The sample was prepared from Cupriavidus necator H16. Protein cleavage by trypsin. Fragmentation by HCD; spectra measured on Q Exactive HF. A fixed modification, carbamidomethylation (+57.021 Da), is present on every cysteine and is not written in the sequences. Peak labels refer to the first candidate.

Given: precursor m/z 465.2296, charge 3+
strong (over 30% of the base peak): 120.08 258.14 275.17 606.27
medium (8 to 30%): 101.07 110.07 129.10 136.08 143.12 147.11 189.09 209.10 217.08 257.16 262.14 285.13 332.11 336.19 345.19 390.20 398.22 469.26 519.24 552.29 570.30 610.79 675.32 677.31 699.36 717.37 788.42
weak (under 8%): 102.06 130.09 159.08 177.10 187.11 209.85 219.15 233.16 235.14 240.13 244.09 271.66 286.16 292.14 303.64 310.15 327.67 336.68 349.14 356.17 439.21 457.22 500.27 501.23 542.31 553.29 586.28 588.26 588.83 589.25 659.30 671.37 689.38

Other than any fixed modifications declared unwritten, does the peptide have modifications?
No reportable modification.

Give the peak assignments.
147.11 -> y1 +K, 275.17 -> y2 +Q, 390.20 -> y3 +D, 519.24 -> y4 +E, 606.27 -> y5 +S, 303.64 -> y5++, 677.31 -> y6 +A, 398.22 -> b3 +LFH, 469.26 -> b4 +A, 570.30 -> b5 +T, 717.37 -> b6 +F, 788.42 -> b7 +A, 129.10 -> y1-H2O, 130.09 -> y1-NH3, 257.16 -> y2-H2O, 258.14 -> y2-NH3, 501.23 -> y4-H2O, 588.26 -> y5-H2O, 589.25 -> y5-NH3, 659.30 -> y6-H2O, 552.29 -> b5-H2O, 699.36 -> b6-H2O, 233.16 -> a2, 542.31 -> a5, 689.38 -> a6, 159.08 -> int AS, 189.09 -> int SE-CO, 209.10 -> int HA, 217.08 -> int SE, 244.09 -> int DQ, 285.13 -> int FH, 292.14 -> int HAT-H2O, 310.15 -> int HAT, 332.11 -> int SED, 356.17 -> int FHA, 457.22 -> int FHAT, 101.07 -> imm. Q, 102.06 -> imm. E, 110.07 -> imm. H, 120.08 -> imm. F

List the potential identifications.
LFHATFASEDQK 99%

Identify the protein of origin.
enoyl-CoA hydratase (H16_A3307, Q0K6J5), residues 230 to 241.

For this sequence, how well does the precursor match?
Theoretical m/z 465.2297; mass error -0.3 ppm.

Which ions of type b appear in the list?
b3, b4, b5, b6 and b7.